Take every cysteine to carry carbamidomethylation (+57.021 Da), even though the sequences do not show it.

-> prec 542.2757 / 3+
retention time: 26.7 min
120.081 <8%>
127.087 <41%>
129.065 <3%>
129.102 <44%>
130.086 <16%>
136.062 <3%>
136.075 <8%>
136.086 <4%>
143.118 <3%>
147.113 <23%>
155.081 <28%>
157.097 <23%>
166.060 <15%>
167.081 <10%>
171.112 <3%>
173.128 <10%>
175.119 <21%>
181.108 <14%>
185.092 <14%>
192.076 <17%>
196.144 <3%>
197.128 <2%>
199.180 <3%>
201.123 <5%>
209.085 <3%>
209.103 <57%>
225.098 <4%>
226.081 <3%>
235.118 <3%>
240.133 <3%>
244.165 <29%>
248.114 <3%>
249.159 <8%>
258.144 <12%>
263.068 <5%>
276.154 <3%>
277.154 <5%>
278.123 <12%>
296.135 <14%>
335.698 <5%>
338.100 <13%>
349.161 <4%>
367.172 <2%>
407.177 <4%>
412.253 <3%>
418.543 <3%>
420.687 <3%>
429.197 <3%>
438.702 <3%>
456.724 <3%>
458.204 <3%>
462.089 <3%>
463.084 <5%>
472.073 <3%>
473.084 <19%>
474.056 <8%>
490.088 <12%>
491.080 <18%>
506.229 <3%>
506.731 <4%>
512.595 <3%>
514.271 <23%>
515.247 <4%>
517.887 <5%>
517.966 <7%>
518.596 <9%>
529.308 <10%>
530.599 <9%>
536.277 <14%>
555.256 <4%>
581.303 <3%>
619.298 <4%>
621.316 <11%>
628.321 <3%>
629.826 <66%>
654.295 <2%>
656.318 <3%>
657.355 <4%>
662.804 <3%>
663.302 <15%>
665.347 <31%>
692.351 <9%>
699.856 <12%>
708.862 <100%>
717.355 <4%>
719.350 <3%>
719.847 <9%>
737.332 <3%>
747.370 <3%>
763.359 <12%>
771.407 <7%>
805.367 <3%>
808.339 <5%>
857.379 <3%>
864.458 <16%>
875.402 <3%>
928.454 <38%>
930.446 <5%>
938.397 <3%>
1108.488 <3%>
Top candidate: AHSAPGSGTSSRPGSIR
Assignment confidence: very likely, 90%
Next best: n/a
Chemical formula: C65H109N25O24
Intensity explained: 37%
Bond coverage: 7 of 16
Organism: Mus musculus
Precursor neutral mass: 1623.805 Da
Fragment ions:
m/z 175.119: y1
m/z 529.308: y5
m/z 581.303: y12++
m/z 629.826: y13++
m/z 665.347: y14++
m/z 708.862: y15++
m/z 518.596: y16+++
m/z 209.103: b2
m/z 296.135: b3
m/z 367.172: b4
m/z 621.316: y13-NH3++
m/z 699.856: y15-H2O++
m/z 278.123: b3-H2O
m/z 349.161: b4-H2O
m/z 181.108: a2
m/z 536.277: parent-H2O+++
m/z 240.133: int(GSI-H2O)
m/z 258.144: int(GSI)

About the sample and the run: Species sampled: Mus musculus. Recorded for this sample: strain: Pkd1 flox/flox; Pax8rtTA; TetOCre; material: primary kidney cell culture; extract: anti-Anks3 immunoprecipitate, 75 kDa gel band. The digest was prepared with trypsin. Data acquired on Q Exactive Plus.